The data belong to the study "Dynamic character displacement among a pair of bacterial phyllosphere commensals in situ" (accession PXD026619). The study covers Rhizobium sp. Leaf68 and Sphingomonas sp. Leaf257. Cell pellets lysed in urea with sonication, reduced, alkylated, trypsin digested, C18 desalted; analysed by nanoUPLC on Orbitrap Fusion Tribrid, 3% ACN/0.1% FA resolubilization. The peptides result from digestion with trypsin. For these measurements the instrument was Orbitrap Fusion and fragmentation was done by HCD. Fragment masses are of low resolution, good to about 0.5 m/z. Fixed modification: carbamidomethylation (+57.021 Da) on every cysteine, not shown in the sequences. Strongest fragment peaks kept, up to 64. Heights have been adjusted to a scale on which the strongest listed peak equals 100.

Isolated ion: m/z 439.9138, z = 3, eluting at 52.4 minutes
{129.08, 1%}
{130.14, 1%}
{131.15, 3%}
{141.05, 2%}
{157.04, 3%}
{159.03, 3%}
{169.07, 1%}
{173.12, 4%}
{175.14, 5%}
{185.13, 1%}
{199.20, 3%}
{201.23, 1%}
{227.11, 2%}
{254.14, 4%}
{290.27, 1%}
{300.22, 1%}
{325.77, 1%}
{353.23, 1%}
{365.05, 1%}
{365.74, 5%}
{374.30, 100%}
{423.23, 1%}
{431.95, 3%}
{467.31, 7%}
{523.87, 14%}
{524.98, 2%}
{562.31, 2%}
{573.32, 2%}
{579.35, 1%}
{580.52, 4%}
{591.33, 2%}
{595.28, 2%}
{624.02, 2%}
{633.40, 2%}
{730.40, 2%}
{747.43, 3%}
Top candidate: ASILADPAFTRR
How sure: secure
Mods: none | Explained intensity: 77% | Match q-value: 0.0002 | Precursor neutral mass: 1316.720 Da | Order not fixed by the main ion series: A1-S2, P7-R11
Peak annotations:
{129.08, 1%} (n/a)
{130.14, 1%} (n/a)
{131.15, 3%} (a2)
{141.05, 2%} (n/a)
{157.04, 3%} (n/a)
{159.03, 3%} (b2)
{169.07, 1%} (n/a)
{173.12, 4%} (n/a)
{175.14, 5%} (y1)
{185.13, 1%} (n/a)
{199.20, 3%} (n/a)
{201.23, 1%} (n/a)
{227.11, 2%} (n/a)
{254.14, 4%} (b3-H2O)
{290.27, 1%} (n/a)
{300.22, 1%} (n/a)
{325.77, 1%} (n/a)
{353.23, 1%} (n/a)
{365.05, 1%} (n/a)
{365.74, 5%} (n/a)
{374.30, 100%} (y6++)
{423.23, 1%} (n/a)
{431.95, 3%} (y7++)
{467.31, 7%} (y8++)
{523.87, 14%} (y9++)
{524.98, 2%} (n/a)
{562.31, 2%} (n/a)
{573.32, 2%} (n/a)
{579.35, 1%} (n/a)
{580.52, 4%} (y10++)
{591.33, 2%} (n/a)
{595.28, 2%} (n/a)
{624.02, 2%} (n/a)
{633.40, 2%} (n/a)
{730.40, 2%} (y6-NH3)
{747.43, 3%} (y6)